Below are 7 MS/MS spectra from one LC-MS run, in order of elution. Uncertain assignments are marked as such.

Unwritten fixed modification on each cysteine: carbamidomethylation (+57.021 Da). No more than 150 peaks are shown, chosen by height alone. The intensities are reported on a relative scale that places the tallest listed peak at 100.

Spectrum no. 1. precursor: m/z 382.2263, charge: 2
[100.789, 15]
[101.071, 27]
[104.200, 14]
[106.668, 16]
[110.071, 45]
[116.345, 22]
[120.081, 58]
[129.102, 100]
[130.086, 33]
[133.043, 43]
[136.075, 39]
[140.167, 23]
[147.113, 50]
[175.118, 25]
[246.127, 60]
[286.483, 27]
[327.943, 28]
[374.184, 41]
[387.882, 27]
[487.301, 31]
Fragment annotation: no ion series assigned
Candidates, best first: unidentified
Neutral mass: 762.438 Da

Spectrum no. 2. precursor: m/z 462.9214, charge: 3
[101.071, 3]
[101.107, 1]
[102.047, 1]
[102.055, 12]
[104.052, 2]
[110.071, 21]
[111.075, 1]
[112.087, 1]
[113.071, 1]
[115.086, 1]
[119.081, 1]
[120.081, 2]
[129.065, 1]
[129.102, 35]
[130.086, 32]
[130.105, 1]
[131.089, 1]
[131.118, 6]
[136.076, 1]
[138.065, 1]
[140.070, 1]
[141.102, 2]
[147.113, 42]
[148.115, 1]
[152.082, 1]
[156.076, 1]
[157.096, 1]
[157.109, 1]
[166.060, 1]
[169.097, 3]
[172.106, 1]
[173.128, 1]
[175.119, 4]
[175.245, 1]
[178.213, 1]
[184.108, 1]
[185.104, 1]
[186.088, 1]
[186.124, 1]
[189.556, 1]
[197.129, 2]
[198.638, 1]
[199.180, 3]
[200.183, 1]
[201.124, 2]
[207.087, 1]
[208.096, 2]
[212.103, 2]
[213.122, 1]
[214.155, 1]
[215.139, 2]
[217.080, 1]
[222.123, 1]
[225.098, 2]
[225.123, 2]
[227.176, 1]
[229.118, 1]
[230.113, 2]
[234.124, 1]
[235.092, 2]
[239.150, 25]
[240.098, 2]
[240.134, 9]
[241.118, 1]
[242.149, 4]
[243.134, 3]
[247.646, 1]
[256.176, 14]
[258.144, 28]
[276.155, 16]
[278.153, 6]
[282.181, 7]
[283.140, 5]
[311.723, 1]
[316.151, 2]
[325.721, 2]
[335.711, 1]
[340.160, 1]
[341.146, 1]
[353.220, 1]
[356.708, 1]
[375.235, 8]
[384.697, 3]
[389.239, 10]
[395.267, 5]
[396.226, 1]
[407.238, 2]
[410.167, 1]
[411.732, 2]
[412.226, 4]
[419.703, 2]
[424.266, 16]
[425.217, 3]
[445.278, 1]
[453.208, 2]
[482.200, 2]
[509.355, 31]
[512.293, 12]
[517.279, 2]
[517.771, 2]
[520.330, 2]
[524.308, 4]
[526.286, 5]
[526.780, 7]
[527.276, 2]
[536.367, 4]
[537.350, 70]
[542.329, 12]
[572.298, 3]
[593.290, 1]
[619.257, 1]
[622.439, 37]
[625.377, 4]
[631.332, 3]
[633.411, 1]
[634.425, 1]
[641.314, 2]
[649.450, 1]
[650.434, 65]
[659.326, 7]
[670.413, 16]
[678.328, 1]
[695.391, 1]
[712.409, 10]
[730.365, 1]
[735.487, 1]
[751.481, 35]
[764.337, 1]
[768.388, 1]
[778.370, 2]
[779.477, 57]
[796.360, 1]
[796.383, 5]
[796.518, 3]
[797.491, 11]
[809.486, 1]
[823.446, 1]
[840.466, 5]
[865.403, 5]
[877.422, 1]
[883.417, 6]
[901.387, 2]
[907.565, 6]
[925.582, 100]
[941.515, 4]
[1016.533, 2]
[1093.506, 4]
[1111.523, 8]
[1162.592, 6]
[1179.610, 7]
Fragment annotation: no ion series assigned
Candidates, best first: not identified
Neutral mass: 1385.742 Da

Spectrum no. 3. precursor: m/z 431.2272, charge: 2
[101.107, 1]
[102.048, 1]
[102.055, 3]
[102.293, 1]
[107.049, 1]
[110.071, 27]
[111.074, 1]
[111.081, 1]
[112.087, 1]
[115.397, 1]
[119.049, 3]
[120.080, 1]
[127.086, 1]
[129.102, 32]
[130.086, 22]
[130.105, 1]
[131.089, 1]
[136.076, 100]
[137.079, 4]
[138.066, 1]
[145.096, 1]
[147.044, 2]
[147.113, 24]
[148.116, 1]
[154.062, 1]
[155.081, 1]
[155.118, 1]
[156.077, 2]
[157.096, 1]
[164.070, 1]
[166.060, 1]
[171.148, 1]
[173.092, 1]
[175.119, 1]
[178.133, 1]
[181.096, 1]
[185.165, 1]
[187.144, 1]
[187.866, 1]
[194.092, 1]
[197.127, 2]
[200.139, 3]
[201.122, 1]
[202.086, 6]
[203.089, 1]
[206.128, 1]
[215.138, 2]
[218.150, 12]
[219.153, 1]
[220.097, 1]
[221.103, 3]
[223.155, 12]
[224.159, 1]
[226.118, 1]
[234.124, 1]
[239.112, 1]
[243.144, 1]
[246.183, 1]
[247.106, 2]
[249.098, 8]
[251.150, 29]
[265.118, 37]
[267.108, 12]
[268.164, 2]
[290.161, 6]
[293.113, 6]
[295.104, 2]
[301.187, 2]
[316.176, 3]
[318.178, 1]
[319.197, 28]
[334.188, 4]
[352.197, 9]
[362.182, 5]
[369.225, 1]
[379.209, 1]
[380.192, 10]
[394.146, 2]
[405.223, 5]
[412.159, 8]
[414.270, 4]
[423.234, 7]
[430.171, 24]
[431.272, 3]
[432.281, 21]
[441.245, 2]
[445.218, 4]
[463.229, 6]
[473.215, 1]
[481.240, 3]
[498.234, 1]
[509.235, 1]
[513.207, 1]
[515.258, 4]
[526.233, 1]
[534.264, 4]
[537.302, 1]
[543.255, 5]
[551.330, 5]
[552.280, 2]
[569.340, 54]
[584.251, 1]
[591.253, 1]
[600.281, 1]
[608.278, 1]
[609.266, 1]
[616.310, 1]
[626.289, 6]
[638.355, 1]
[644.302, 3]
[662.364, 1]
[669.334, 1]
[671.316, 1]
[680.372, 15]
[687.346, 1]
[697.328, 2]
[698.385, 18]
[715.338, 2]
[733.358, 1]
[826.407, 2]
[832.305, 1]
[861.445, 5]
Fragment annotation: no ion series assigned
Candidates, best first: none found
Neutral mass: 860.440 Da

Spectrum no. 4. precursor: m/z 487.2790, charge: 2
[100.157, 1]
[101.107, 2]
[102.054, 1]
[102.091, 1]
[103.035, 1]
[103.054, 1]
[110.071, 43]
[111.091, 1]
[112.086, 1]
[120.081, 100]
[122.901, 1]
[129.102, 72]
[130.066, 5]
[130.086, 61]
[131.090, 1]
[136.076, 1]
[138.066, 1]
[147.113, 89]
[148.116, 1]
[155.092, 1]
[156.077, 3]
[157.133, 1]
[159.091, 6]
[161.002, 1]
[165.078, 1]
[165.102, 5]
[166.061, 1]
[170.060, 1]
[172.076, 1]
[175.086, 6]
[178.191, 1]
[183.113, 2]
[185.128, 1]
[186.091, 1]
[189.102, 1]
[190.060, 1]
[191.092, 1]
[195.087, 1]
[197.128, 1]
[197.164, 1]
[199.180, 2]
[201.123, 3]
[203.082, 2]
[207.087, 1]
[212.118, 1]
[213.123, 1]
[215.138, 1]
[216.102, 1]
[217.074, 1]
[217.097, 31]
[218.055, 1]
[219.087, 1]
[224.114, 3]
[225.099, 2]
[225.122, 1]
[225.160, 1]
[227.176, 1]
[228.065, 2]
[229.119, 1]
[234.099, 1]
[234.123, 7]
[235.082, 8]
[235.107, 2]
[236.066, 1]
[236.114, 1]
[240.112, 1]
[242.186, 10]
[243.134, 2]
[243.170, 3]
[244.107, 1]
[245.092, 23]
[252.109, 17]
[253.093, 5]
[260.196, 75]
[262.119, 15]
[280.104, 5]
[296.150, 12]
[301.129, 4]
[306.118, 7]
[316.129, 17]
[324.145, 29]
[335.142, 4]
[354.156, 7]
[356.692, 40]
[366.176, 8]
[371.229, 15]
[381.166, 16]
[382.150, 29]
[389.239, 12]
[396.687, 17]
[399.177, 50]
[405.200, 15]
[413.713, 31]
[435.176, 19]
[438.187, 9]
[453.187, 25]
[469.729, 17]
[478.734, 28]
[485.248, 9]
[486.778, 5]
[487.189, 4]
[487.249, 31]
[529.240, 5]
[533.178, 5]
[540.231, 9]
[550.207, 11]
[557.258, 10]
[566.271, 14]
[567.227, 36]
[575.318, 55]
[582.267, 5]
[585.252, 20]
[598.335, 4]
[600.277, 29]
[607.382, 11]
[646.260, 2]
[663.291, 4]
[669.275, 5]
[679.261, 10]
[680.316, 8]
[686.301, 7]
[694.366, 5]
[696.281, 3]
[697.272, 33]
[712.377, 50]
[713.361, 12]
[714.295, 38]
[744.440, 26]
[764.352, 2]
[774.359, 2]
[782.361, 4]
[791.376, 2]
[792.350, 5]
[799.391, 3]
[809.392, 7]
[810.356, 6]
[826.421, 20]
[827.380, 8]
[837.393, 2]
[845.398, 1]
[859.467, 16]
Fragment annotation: no ion series assigned
Candidates, best first: no peptide assigned
Neutral mass: 972.543 Da

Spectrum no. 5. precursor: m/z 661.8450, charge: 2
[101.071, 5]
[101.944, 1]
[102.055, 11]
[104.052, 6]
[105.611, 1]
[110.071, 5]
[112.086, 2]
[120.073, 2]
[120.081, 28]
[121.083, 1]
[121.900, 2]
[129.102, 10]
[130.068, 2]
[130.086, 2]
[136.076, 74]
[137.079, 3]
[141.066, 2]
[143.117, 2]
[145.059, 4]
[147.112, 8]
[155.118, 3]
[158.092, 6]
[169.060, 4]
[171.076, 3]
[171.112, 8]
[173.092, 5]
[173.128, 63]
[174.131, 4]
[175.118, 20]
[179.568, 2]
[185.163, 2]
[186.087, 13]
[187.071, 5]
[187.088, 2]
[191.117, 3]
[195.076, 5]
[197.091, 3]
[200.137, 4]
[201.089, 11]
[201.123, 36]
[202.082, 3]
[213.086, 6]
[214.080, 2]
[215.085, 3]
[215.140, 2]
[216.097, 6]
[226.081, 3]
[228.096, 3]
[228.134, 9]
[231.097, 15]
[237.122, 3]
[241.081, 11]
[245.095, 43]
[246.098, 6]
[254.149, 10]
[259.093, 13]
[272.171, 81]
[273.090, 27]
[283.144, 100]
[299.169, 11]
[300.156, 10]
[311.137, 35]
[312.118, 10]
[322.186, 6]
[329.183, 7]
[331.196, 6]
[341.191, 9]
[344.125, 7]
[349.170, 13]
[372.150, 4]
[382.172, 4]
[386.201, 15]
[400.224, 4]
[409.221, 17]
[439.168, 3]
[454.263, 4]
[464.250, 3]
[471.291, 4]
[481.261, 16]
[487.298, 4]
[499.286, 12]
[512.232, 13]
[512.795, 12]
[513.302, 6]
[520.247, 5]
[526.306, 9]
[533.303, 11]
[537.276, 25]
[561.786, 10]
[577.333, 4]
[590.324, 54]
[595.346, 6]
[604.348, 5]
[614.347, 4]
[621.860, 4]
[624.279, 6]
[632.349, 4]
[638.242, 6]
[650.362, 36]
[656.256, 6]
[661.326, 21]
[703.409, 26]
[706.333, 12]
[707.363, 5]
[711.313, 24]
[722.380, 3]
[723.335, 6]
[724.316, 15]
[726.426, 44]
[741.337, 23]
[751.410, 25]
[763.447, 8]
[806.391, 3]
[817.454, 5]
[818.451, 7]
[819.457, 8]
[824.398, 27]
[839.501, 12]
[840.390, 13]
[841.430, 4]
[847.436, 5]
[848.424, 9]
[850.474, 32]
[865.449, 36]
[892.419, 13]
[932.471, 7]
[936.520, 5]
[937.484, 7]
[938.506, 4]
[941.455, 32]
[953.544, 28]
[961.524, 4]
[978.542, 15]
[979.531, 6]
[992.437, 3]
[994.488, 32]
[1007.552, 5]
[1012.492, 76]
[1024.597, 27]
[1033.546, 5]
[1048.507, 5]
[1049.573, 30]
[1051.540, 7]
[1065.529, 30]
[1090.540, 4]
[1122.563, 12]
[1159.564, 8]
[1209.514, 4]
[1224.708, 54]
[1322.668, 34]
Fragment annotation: no ion series assigned
Candidates, best first: unassigned
Neutral mass: 1321.675 Da

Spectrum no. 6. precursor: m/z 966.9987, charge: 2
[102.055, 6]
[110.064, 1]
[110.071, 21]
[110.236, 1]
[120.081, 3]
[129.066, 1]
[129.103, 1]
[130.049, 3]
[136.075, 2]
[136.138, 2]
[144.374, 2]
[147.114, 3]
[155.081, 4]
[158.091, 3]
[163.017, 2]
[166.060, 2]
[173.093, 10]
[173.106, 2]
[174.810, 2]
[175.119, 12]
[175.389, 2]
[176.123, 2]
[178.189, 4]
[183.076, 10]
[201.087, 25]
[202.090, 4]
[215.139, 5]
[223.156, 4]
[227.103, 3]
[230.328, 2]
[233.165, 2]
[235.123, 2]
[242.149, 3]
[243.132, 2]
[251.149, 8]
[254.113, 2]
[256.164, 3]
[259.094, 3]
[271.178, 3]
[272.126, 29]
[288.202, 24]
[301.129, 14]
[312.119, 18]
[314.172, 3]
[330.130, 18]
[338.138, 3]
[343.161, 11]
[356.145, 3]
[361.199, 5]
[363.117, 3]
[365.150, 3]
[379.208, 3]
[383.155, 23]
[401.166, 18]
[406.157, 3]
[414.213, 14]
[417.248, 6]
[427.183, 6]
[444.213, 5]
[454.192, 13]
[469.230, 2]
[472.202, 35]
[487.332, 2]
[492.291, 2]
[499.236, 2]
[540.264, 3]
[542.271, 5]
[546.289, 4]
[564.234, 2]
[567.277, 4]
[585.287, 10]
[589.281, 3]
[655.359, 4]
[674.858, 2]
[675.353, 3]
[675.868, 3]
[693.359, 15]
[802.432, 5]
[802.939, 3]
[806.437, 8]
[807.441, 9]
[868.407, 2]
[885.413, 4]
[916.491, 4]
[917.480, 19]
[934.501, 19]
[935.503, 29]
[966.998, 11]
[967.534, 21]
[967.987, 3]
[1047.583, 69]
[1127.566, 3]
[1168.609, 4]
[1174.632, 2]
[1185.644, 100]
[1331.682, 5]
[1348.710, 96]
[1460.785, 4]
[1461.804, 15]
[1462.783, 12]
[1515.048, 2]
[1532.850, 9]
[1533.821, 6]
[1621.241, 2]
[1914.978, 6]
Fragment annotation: no ion series assigned
Candidates, best first: unidentified
Neutral mass: 1931.983 Da

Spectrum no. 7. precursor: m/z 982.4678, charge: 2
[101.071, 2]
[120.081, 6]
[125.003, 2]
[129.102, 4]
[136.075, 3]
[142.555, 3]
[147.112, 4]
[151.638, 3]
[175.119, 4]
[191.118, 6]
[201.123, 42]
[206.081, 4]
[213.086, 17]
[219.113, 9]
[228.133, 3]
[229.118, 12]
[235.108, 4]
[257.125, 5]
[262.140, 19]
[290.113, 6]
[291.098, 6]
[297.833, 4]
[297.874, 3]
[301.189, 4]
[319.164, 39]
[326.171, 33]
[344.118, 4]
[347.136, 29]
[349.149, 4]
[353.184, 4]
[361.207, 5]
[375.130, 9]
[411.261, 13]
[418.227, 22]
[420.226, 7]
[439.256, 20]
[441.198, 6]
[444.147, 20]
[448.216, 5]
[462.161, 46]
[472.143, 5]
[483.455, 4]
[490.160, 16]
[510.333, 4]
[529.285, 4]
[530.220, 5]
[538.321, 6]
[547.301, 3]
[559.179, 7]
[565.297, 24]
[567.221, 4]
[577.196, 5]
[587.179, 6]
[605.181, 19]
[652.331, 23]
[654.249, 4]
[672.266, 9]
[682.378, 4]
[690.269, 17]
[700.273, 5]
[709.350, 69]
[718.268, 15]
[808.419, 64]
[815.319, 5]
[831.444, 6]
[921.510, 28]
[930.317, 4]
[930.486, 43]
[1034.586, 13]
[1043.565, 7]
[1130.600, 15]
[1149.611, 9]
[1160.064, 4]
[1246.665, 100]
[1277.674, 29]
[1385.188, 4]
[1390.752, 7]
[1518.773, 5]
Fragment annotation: no ion series assigned
Candidates, best first: unassigned
Neutral mass: 1962.921 Da

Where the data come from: Digest: trypsin. Mass spectrometer used: Orbitrap Fusion Lumos.